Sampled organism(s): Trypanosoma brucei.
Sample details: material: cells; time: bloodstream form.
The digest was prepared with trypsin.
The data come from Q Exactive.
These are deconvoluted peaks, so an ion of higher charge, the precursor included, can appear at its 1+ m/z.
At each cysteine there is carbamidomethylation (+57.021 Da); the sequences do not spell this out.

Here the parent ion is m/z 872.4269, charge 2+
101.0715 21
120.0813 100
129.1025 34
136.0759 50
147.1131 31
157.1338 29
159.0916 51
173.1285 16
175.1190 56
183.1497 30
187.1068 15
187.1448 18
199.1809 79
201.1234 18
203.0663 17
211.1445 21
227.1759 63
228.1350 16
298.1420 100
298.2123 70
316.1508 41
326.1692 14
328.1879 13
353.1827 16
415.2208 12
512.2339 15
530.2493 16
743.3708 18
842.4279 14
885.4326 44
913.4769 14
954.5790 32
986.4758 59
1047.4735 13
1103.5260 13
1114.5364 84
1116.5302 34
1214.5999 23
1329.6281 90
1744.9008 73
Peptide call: DSIVDVSDAVNSTFFK - 99%
Chemical formula: C77H118N18O28
Error: +1.7 ppm
Share of listed intensity explained: 37%
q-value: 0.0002
Organism: Trypanosoma brucei
Neutral mass: 1742.839 Da
Stretches of unproven order: D1-S2, V6-D8, N11-F15
Assigned peaks:
120.08	F immonium
298.14	b3-H2O
1329.63	y12
316.15	b3
129.10	y1-H2O
147.11	y1
1214.60	y11
743.37	y6
203.07	b2
530.25	b5
512.23	b5-H2O
842.43	y7
913.48	y8
328.19	internal IVD
415.22	b4